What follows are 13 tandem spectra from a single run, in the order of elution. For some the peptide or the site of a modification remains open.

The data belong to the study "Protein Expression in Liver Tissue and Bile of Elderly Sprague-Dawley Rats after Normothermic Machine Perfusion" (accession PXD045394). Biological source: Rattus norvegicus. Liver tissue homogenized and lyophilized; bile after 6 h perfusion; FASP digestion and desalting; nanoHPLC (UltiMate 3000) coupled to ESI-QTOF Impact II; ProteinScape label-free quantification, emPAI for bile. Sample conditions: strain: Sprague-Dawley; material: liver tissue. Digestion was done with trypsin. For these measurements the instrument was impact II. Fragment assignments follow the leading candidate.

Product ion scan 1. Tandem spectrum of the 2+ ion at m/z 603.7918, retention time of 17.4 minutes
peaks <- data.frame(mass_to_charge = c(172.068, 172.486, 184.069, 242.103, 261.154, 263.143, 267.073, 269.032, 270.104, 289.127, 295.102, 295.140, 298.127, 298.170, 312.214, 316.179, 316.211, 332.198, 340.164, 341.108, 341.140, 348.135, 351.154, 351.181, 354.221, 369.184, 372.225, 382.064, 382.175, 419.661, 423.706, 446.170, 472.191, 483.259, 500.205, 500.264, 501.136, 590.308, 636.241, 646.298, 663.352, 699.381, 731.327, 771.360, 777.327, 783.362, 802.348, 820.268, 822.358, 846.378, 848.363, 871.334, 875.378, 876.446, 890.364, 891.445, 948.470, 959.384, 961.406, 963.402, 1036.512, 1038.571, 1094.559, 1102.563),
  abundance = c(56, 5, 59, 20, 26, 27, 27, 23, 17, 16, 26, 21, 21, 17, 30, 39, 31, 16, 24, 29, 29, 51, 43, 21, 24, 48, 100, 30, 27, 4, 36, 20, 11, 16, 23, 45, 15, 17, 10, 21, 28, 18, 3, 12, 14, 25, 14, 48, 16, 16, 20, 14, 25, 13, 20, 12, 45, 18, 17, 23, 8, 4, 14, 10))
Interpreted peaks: y4 372.225; y6 +YQ 663.352; y8 +EV 891.445; y9 +G 948.470; b2 +NG 172.068; y3-NH3 298.170; y5-NH3 483.259
Proposed peptides:
- NGSGEVYQGPAK, 0.90
Formula: C51H79N15O19
Share of listed intensity explained: 18%
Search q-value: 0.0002
Protein: Peroxisomal multifunctional enzyme type 2 (Hsd17b4, P97852)
Location: 669-680
Neutral mass: 1205.569 Da
Residues whose order the peaks leave open: N1-G2, E5-V6, Y7-Q8, G9-K12

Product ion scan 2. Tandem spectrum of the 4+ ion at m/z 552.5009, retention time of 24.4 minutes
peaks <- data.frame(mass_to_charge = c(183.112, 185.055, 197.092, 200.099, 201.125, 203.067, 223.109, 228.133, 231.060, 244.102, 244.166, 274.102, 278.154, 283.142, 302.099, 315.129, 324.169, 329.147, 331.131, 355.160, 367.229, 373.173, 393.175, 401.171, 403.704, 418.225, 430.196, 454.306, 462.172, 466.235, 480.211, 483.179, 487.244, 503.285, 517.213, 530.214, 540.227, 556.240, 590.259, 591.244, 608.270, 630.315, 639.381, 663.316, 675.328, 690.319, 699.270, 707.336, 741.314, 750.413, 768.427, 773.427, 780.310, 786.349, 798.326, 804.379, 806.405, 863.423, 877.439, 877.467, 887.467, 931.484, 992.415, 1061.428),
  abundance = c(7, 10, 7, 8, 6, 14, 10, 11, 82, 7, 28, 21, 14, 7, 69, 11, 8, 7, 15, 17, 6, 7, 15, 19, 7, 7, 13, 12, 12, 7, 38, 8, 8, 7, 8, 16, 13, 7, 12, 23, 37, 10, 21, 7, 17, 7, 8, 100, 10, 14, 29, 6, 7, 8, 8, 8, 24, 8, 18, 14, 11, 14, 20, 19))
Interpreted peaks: y6 675.328; y7 +E 804.379; b4 483.179; b6 +TD 699.270; b7 +V 798.326; b9 +HG 992.415; b10^2+ +S 540.227; y7-H2O 786.349; b7-H2O 780.310; b10-H2O 1061.428
Proposed peptides:
- ESEHTDVHGSPQVENDGELK, 0.90
Formula: C90H139N27O38
Share of listed intensity explained: 11%
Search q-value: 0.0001
Protein: Solute carrier organic anion transporter family member 1A1 (Slco1a1, P46720)
Location: 648-667
Neutral mass: 2205.974 Da
Residues whose order the peaks leave open: E1-H4, T5-D6, H8-G9, P11-V13, N15-K20

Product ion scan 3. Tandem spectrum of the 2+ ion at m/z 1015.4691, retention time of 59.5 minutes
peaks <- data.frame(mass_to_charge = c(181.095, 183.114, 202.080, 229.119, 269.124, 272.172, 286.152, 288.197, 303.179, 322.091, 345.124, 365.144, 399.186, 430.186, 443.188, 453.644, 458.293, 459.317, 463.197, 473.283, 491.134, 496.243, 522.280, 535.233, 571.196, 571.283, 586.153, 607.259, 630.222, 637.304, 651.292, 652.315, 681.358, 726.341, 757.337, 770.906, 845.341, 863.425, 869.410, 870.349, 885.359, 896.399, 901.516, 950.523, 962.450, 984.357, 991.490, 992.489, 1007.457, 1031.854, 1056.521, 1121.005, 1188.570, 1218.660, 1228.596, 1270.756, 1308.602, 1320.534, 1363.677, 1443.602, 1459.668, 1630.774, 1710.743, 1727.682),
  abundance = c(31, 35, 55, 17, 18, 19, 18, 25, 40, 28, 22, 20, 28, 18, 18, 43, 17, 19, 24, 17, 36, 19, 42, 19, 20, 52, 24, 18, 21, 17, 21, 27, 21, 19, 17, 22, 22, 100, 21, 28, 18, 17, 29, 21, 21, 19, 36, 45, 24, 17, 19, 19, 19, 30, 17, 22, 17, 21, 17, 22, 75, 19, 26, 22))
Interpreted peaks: y2 +QR 303.179; y11 1459.668; b2 +RE 286.152; b5 +GID 571.283; b2-NH3 269.124; b14-NH3 1710.743
Proposed peptides:
- REGIDPAPYYWYTDQR, 0.60
Neutral mass: 2028.924 Da

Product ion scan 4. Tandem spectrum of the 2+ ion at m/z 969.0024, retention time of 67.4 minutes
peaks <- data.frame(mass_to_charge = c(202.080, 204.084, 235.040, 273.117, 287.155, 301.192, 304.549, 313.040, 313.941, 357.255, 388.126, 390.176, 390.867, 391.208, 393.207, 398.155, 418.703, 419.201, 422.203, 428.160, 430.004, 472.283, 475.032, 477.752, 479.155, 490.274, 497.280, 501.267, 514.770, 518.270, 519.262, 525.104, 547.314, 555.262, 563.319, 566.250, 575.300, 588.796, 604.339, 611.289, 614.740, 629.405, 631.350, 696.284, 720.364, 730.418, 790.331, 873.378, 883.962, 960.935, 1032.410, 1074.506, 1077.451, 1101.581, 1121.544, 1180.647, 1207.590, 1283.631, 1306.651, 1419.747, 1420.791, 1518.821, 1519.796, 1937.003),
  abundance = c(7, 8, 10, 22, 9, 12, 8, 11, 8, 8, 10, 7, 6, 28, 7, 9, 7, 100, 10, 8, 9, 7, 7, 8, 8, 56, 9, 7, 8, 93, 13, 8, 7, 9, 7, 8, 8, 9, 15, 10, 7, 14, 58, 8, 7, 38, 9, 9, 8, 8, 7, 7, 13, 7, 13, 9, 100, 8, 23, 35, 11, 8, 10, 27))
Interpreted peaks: y12 1207.590; y13 +V 1306.651; y14 +L 1419.747; y15 +V 1518.821; b4 419.201; b5 +V 518.270; b6 +L 631.350; b7 +V 730.418; b11-H2O 1101.581; a4 391.208; a5 490.274; precursor 1937.003; int(SN) 202.080
Proposed peptides:
- [-17.0265]-QGIHVLVSTSNVSSLEGAR, 0.60
Neutral mass: 1935.990 Da

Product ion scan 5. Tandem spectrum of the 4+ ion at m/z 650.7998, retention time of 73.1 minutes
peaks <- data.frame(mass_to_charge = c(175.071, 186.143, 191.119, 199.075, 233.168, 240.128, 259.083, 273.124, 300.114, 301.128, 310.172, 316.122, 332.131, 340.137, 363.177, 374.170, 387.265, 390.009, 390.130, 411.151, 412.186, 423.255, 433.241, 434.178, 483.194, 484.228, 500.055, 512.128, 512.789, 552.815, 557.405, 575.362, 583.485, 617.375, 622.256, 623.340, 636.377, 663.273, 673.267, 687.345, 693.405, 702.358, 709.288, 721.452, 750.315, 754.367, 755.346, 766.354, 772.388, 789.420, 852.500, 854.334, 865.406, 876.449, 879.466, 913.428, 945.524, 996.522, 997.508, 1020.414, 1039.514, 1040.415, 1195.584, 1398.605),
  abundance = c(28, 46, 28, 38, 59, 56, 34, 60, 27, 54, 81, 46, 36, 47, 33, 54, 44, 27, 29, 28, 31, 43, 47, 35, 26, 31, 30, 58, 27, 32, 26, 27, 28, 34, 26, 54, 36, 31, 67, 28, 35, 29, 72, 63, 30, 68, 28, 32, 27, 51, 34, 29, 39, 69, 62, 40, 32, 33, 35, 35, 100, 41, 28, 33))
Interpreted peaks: y2 +YK 310.172; y3 +I 423.255; y5 +AE 623.340; y6 +M 754.367; y8 +EI 996.522; b2 +HY 301.128; b5 +GYT 622.256; b6 +S 709.288; b3-H2O 340.137; b7-H2O 854.334
Proposed peptides:
- HYGYTSYSVSDSEKEIMAEIYK, 0.90
Formula: C116H170N26O40S
Share of listed intensity explained: 19%
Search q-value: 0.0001
Protein: Cathepsin B (Ctsb, P00787)
Location: 224-245
Neutral mass: 2599.170 Da
Residues whose order the peaks leave open: H1-Y2, G3-T5, Y7-K14, E15-I16, A18-E19, Y21-K22

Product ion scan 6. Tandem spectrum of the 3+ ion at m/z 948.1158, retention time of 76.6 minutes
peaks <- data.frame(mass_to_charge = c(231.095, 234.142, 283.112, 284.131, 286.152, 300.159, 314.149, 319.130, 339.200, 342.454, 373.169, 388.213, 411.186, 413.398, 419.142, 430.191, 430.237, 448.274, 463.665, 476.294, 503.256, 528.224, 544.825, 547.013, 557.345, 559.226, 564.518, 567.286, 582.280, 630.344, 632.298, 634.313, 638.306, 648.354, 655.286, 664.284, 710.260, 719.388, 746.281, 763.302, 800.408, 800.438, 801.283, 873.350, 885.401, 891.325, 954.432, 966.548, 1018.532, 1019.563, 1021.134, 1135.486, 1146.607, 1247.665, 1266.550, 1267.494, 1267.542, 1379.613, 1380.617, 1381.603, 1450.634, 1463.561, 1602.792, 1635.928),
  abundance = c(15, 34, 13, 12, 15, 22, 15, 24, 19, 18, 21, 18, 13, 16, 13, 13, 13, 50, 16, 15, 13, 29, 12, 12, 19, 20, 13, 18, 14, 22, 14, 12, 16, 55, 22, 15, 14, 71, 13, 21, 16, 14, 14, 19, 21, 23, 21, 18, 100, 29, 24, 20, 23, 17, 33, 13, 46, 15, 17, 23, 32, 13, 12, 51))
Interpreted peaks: y2 +SK 234.142; y4 +TL 448.274; y6 +AE 648.354; y7 +A 719.388; y10 +AEV 1018.532; y11 +Q 1146.607; y12 +T 1247.665; b7 885.401; b9 +SY 1135.486; b10 +M 1266.550; b11 +L 1379.613; y6-H2O 630.344; y8-H2O 800.438; b8-H2O 954.432; int(AAET) 373.169; int(ETQA) 430.191; b11 isotope 1380.617
Proposed peptides:
- LLQDYHDSYMLSETQAEVAAETLSK, 0.90
Formula: C123H192N30O45S
Share of listed intensity explained: 39%
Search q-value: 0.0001
Neutral mass: 2841.326 Da
Residues whose order the peaks leave open: L1-D7, S8-Y9, S12-E13, A16-V18, A20-E21, T22-L23, S24-K25

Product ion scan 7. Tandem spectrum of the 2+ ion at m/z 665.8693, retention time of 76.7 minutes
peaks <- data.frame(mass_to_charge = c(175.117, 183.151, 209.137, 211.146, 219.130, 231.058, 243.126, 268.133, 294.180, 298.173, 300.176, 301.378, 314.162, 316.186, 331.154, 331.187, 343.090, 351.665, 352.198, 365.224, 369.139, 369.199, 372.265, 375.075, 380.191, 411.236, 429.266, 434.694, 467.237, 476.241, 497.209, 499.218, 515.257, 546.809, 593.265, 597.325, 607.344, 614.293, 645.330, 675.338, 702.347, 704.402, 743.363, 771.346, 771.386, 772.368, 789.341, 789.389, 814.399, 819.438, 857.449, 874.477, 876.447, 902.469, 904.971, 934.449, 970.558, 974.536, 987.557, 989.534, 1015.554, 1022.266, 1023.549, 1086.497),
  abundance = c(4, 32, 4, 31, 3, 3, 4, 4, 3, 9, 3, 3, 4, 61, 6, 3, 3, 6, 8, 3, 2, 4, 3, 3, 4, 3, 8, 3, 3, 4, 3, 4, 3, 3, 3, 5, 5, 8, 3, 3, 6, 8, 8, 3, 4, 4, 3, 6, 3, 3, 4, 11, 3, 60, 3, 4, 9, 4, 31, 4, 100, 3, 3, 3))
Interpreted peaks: y2 +LS 219.130; y3 +P 316.186; y4 +L 429.266; b5 645.330; b6 +G 702.347; b7 +S 789.389; b8 +L 902.469; b9 +L 1015.554; y3-H2O 298.173; b7-H2O 771.386; b7-NH3 772.368; a8 874.477; a9 987.557
Proposed peptides:
- RPDLYGSLLPLS, 0.99
Formula: C61H99N15O18
Share of listed intensity explained: 54%
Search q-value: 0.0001
Protein: Deaminated glutathione amidase (Nit1, Q7TQ94)
Location: 316-327
Neutral mass: 1329.724 Da
Residues whose order the peaks leave open: R1-Y5, L11-S12

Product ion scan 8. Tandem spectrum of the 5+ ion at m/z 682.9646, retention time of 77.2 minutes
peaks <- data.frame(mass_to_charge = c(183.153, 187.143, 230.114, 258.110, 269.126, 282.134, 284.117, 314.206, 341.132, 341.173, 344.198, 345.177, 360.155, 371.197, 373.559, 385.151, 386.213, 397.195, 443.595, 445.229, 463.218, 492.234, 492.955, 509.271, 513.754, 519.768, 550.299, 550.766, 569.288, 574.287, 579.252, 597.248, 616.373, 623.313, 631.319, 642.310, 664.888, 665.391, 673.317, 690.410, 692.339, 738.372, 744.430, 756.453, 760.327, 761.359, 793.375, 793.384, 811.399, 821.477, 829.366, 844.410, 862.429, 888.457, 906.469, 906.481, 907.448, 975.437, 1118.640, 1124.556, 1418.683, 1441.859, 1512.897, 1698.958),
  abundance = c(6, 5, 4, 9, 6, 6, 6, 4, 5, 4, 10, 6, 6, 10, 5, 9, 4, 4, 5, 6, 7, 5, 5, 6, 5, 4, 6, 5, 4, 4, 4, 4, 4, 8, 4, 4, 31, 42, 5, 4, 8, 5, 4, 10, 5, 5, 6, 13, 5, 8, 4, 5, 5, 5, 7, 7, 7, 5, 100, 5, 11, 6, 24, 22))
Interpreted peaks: y11 1118.640; y11^3+ 373.559; y12^2+ +I 616.373; y13^2+ +P 664.888; y13^3+ 443.595; y14 +L 1441.859; y15 +A 1512.897; y16^2+ +E 821.477; y17 +G 1698.958; b4 509.271; b5 +N 623.313; b7 +ST 811.399; b3-H2O 344.198; b6-H2O 692.339; b7-H2O 793.384; b8-H2O 906.469; b8-NH3 907.448; a2 187.143; int(TQ) 230.114; int(GEA) 258.110; int(SGLS) 345.177; y13^2+ isotope 665.391
Proposed peptides:
- LTFFNSTLNTSGLSTQGEALPIPGAHRPGVVTK, 0.90
Formula: C152H244N42O47
Share of listed intensity explained: 60%
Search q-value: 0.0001
Neutral mass: 3409.787 Da
Residues whose order the peaks leave open: L1-F4, S6-T7, L8-Q16, P23-K33

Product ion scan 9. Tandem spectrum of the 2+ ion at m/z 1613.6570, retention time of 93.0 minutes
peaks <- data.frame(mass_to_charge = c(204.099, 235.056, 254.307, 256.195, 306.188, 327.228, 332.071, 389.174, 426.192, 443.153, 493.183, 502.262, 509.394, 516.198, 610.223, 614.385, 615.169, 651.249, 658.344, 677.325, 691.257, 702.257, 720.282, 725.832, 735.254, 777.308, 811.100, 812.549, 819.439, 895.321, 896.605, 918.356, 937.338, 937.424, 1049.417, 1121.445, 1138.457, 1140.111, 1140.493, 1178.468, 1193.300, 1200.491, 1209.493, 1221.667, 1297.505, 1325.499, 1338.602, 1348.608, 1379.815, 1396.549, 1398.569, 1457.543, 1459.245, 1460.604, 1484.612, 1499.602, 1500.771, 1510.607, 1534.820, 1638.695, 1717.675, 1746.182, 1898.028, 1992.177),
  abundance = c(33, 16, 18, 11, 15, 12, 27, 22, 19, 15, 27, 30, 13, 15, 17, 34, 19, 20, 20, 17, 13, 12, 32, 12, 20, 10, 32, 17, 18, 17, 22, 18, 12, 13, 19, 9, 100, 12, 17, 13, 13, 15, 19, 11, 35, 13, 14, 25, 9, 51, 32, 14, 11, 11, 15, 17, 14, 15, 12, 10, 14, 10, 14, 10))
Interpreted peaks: y2 +NA 204.099; y4 +QG 389.174; y7 +DSE 720.282; y11 1138.457; y12 +A 1209.493; y16 1717.675; b8 1049.417; b9 +E 1178.468; b10 +F 1325.499; b11 +A 1396.549; b13 +IE 1638.695; y7-H2O 702.257; y11-NH3 1121.445
Proposed peptides:
- VYDYYETDEFAIEEYSAPFSSDSEQGNA, 0.90
Formula: C143H192N30O56
Share of listed intensity explained: 28%
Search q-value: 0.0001
Neutral mass: 3225.299 Da
Residues whose order the peaks leave open: V1-D8, E14-S16, P18-S21, D22-E24, Q25-G26, N27-A28

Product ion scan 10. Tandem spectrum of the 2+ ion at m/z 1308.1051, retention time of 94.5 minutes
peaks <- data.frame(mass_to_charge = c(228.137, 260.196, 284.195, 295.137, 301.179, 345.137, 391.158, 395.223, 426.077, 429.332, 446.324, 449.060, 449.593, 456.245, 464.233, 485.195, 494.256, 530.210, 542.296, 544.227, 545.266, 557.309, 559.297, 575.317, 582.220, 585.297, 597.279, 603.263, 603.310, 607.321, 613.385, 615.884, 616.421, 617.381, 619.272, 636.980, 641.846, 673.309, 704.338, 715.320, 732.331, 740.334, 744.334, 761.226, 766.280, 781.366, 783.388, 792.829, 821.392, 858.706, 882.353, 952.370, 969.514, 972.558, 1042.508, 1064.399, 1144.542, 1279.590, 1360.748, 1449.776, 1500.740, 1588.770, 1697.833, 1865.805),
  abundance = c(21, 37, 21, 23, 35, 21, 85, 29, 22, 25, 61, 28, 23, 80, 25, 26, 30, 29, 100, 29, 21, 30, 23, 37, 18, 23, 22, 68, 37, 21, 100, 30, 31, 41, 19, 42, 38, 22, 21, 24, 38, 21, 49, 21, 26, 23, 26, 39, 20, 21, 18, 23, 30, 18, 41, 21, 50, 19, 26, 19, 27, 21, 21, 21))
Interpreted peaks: y3 +TFK 395.223; y4 +F 542.296; y9 1042.508; y14 1697.833; b4 456.245; b5 +F 603.310; b5-H2O 585.297; b6-NH3 715.320; a5 575.317
Proposed peptides:
- LIDNFEGEYDYITNEGTVFTFK, 0.90
Formula: C121H171N25O40
Share of listed intensity explained: 19%
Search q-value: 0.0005
Protein: Prolyl endopeptidase (Prep, O70196)
Location: 282-303
Neutral mass: 2614.196 Da
Residues whose order the peaks leave open: L1-N4, E6-E8, Y9-T13, N14-V18, T20-K22

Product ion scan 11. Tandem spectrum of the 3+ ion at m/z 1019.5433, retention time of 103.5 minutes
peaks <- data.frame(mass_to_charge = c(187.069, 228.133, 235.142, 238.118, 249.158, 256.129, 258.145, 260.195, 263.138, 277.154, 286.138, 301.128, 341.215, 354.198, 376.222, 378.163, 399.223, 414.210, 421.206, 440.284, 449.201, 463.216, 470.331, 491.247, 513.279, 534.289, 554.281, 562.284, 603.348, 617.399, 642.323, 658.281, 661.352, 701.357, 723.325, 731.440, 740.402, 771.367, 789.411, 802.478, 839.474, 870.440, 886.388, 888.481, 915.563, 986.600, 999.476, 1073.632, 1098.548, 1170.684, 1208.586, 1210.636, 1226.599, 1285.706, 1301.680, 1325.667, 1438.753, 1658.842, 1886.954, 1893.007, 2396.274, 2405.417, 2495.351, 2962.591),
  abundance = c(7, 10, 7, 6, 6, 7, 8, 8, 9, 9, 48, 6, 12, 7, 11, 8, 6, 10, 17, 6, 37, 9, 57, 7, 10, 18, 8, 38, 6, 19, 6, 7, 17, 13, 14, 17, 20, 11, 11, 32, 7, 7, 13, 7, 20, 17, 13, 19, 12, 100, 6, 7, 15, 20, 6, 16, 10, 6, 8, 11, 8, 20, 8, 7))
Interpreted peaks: y2 +LK 260.195; y4 +PL 470.331; y5 +F 617.399; y6 +N 731.440; y7 +A 802.478; y8 +L 915.563; y9 +A 986.600; y10 +S 1073.632; y11 +P 1170.684; y12 +D 1285.706; y17 1893.007; y21 2396.274; y22 +V 2495.351; b2 +AD 187.069; b3 +V 286.138; b4 +Y 449.201; b5 +L 562.284; b6 +V 661.352; b7 +Q 789.411; b8 +V 888.481; b11 +LYH 1301.680; b14 +VEE 1658.842; b16 +LD 1886.954; a3 258.145; a4 421.206; a5 534.289; int(VQ) 228.133; int(VY-CO) 235.142; int(PSA-H2O) 238.118; int(YL-CO) 249.158; int(PSA) 256.129; int(VY) 263.138; int(YL) 277.154; int(YH) 301.128; int(LVQ) 341.215; int(VYL) 376.222; int(DVY) 378.163; int(LYH) 414.210; int(LVQV) 440.284; int(DVYL) 491.247; int(VLYH) 513.279
Proposed peptides:
- ADVYLVQVLYHVEELDPSALANFPLLK, 0.99
Formula: C144H222N32O41
Share of listed intensity explained: 74%
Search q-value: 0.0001
Protein: Glutathione S-transferase alpha-3 (Gsta3, P04904)
Location: 156-182
Neutral mass: 3055.608 Da
Residues whose order the peaks leave open: A1-D2, L9-Y10, V12-E14, P24-L25, L26-K27

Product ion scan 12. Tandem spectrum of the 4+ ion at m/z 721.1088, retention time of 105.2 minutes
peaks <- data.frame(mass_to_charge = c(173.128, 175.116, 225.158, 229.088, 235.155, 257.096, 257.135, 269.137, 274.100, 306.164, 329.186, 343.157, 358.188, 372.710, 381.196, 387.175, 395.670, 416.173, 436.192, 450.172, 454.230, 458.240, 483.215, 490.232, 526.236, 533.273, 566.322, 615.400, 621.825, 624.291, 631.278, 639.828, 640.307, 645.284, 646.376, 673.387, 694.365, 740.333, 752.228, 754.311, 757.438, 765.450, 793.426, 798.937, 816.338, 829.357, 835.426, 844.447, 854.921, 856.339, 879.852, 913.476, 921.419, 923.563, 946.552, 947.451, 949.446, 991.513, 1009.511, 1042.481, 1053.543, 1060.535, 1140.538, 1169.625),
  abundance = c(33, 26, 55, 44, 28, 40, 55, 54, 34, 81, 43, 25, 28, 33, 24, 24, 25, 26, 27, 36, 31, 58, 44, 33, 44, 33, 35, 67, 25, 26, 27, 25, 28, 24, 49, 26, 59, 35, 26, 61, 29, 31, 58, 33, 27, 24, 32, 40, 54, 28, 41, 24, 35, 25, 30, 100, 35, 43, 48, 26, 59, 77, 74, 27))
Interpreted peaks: y1 +R 175.116; y2 +M 306.164; y4 +LF 566.322; y5 +Q 694.365; y6 +V 793.426; y8 +DT 1009.511; y9 +M 1140.538; y14^2+ 854.921; b4 343.157; b10 947.451; b11 +L 1060.535; y8-H2O 991.513; int(HFM) 416.173
Proposed peptides:
- LGGDLASFGELLGLNHFMDTVQLFMR, 0.90
Formula: C130H201N33O37S2
Share of listed intensity explained: 28%
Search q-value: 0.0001
Protein: Arylacetamide deacetylase (Aadac, Q9QZH8)
Location: 41-66
Neutral mass: 2880.406 Da
Residues whose order the peaks leave open: L1-D4, L5-E10, G13-F17, D19-T20, L23-F24

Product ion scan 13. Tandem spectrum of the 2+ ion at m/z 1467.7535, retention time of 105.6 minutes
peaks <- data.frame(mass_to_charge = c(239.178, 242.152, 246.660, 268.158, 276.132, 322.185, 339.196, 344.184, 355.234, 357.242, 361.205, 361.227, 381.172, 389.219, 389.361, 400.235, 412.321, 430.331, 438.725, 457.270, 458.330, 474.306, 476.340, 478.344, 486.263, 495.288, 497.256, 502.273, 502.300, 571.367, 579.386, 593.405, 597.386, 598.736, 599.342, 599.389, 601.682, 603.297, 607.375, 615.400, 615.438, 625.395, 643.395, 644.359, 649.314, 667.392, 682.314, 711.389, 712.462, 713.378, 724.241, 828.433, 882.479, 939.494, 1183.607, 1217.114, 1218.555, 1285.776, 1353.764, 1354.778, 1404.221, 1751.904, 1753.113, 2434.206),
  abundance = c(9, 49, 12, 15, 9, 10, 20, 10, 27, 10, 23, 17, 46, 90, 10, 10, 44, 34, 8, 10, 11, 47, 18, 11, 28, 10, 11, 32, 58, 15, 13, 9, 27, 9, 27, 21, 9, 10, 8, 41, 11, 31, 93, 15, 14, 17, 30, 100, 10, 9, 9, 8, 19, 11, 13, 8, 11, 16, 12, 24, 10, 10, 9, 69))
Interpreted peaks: y2 +FR 322.185; y5 +LFE 711.389; y17 1751.904; y24^2+ 1217.114; b3 +GAL 242.152; b4 +F 389.219; b5 +L 502.300; b9 882.479; b10 +G 939.494; b12 +PF 1183.607; a5 474.306
Proposed peptides:
- GALFLPPGEGPFPGVIDLFGGAGGLFEFR, 0.90
Formula: C142H204N32O36
Share of listed intensity explained: 29%
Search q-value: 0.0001
Protein: Bile acid-CoA:amino acid N-acyltransferase (Baat, Q63276)
Location: 149-177
Neutral mass: 2933.492 Da
Residues whose order the peaks leave open: G1-L3, P6-E9, P11-F12, P13-G24, L25-E27, F28-R29